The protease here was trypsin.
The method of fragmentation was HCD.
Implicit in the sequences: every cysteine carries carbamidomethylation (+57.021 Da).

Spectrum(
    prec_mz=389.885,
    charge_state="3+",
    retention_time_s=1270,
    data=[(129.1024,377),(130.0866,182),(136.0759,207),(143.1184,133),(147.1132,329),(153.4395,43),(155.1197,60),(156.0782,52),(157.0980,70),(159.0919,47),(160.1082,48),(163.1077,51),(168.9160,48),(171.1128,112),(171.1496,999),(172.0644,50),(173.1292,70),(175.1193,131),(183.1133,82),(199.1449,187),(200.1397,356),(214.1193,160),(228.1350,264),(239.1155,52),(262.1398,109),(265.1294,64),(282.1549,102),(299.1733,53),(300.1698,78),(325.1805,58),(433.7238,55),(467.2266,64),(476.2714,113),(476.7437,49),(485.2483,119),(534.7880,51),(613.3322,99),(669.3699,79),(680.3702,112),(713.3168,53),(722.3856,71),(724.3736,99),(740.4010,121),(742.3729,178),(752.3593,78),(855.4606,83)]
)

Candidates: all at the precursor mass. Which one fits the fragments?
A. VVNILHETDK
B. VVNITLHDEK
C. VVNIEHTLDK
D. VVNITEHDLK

Answer: C

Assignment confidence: near certain
Matched peaks:
| m/z | ion |
|---|---|
| 171.1496 | a_2 |
| 129.1024 | y_1-H2O |
| 200.1397 | NI-CO internal |
| 147.1132 | y_1 |
| 228.1350 | NI internal |
| 199.1449 | b_2 |
| 130.0866 | y_1-NH3 |
| 742.3729 | y_6 |
| 214.1193 | VN internal |
| 485.2483 | y_8 2+ |
| 476.2714 | y_4 |
| 262.1398 | y_2 |
| 724.3736 | y_6-H2O |
| 613.3322 | y_5 |
| 855.4606 | y_7 |
| 467.2266 | HTLD internal |
| 239.1155 | HT internal |
| 534.7880 | y_9 2+ |
| 476.7437 | y_8-NH3 2+ |